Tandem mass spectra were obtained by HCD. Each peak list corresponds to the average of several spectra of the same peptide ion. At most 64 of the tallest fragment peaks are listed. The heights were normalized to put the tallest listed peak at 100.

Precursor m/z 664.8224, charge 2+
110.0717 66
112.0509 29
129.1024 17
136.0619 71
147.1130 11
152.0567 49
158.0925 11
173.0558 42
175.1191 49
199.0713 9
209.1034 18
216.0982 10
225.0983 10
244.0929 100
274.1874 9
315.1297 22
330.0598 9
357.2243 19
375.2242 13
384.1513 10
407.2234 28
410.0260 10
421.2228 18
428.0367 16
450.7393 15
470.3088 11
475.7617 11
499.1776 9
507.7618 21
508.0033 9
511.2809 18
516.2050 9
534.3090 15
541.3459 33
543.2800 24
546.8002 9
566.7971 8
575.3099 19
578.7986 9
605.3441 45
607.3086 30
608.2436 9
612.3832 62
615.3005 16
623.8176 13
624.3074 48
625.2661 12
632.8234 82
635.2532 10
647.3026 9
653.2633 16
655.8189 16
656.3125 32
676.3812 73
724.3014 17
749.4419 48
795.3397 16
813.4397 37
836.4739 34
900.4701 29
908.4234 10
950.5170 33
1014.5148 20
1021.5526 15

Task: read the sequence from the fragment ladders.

The precursor ion (m/z 664.8224, charge 2+) has a neutral mass of 1327.630 Da.

y ladder, starting at 19.018 for water plus a proton, read from the C-terminus:
y1 175.1191: +156.1013 = R
y2 274.1874: +99.0683 = V
y3 421.2228: +147.0354 = M(+15.99)
y4 534.3090: +113.0862 = L/I
y5 605.3441: +71.0351 = A
y6 676.3812: +71.0371 = A
y7 813.4397: +137.0585 = H
y8 900.4701: +87.0304 = S
y9 1014.5148: +114.0447 = N
What is left from the last y ion to MH+: 314.12 = maybe Q + W; order not shown

Series: b; read from: N-terminus; start: a proton (1.007):
b2 173.0558: +172.0485 = maybe D + G; order not shown
b3 244.0929: +71.0371 = A
b4 315.1297: +71.0368 = A
b6 516.2050: +201.0753 = maybe N + S; order not shown
b7 653.2633: +137.0583 = H
b8 724.3014: +71.0381 = A
b9 795.3397: +71.0383 = A
b10 908.4234: +113.0837 = L/I
How far from the last b ion to MH+ minus water? 402.20 = unidentified residues

What the steps support is [172.0485 Da]AANSHAALM(+15.99)VR; they leave the rest open. Mass does not tell L from I, so L stands for either.

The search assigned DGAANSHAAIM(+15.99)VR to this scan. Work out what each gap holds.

DG accounts for the 172.0485 gap (calc. 172.048).
The peptide's calculated mass is 1327.630 Da.

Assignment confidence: 0.99
Marked peaks:
110.0717: imm. H
158.0925: y1-NH3
173.0558: b2
175.1191: y1
209.1034: int HA
216.0982: a3
225.0983: int SH
244.0929: b3
274.1874: y2
315.1297: b4
357.2243: y3-CH4SO
375.2242: y7-CH4SO 2+
407.2234: y7 2+
421.2228: y3
450.7393: y8 2+
470.3088: y4-CH4SO
475.7617: y9-CH4SO 2+
499.1776: b6-NH3
507.7618: y9 2+
511.2809: y10-CH4SO 2+
516.2050: b6
534.3090: y4
541.3459: y5-CH4SO
543.2800: y10 2+
546.8002: y11-CH4SO 2+
575.3099: y12-CH4SO 2+
578.7986: y11 2+
605.3441: y5
607.3086: y12 2+
612.3832: y6-CH4SO
625.2661: a7
632.8234: p-CH4SO 2+
635.2532: b7-H2O
653.2633: b7
655.8189: p-H2O 2+
656.3125: p-NH3 2+
676.3812: y6
724.3014: b8
749.4419: y7-CH4SO
795.3397: b9
813.4397: y7
836.4739: y8-CH4SO
900.4701: y8
908.4234: b10
950.5170: y9-CH4SO
1014.5148: y9
1021.5526: y10-CH4SO